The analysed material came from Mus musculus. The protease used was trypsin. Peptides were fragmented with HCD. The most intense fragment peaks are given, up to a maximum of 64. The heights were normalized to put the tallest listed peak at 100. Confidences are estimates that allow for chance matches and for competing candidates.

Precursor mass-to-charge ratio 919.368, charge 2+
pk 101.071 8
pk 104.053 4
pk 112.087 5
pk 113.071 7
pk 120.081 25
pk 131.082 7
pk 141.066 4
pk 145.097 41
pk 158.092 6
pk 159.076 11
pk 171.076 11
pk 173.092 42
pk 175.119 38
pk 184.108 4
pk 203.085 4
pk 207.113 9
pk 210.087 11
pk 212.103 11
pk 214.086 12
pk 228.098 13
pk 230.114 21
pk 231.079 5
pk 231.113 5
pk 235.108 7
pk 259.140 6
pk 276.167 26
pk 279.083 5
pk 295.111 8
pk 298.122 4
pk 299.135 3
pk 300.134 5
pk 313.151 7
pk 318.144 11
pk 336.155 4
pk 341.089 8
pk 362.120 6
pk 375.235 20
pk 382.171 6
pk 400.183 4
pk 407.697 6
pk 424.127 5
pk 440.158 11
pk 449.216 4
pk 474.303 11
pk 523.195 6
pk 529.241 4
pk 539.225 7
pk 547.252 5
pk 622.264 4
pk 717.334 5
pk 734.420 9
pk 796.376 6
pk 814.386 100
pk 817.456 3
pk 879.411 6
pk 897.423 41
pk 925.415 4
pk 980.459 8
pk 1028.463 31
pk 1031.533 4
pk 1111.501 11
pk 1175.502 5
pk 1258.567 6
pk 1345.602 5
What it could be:
#1 TAGTSFM[Oxidation]MT[Phospho]PY[Phospho]VVTR: 99%
Mods: oxidation on M7, phosphorylation on T9 and phosphorylation on Y11
Formula: C73H118N18O29P2S2
Monoisotopic mass: 1836.7229 Da
Cleavages seen: 8 of 14
Annotation:
- y1, 175.119
- y2, 276.167
- y3, 375.235
- y4, 474.303
- y5, 717.334
- y6, 814.386
- b2, 173.092
- b3, 230.114
- y1-NH3, 158.092
- y2-NH3, 259.140
- y6-H2O, 796.376
- y7-H3PO4, 897.423
- y7-H3PO4^2+, 449.216
- y8-H3PO4, 1028.463
- y9-H3PO4, 1175.502
- b3-H2O, 212.103
- b4-H2O, 313.151
- b5-H2O, 400.183
- b6-H2O, 547.252
- a2, 145.097
- int(GT-CO), 131.082
- int(GT-H2O), 141.066
- int(GT), 159.076
- int(SF-CO), 207.113
- int(SF), 235.108
- int(M[Oxidation]M), 279.083
- int(FM[Oxidation]), 295.111
- int(TSF-H2O), 318.144
- int(TSF), 336.155
- int(PY[Phospho]), 341.089
- int(PY[Phospho]V), 440.158
- int(PY[Phospho]VV), 539.225
- imm(M), 104.053
- imm(R-NH3), 112.087
- imm(F), 120.081